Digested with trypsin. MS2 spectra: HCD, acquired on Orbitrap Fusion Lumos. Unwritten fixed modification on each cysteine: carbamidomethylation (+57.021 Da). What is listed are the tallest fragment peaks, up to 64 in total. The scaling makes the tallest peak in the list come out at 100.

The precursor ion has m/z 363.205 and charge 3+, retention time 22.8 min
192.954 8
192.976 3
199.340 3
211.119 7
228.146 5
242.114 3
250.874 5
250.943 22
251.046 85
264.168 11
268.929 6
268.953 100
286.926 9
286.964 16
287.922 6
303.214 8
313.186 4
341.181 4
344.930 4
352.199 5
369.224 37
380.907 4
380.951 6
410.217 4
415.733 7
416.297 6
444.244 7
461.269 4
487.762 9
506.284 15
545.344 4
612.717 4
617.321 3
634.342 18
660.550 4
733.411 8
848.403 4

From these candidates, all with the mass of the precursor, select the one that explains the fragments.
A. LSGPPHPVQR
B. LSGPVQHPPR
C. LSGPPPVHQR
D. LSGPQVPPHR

Best fit: B

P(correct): 99%
Interpreted peaks: 369.224: y3, 634.342: y5, 506.284: y4, 487.762: y9(2+), 733.411: y6, 415.733: y7(2+), 444.244: y8(2+), 352.199: y3-NH3, 341.181: internal SGPV, 617.321: y5-NH3, 242.114: internal SGP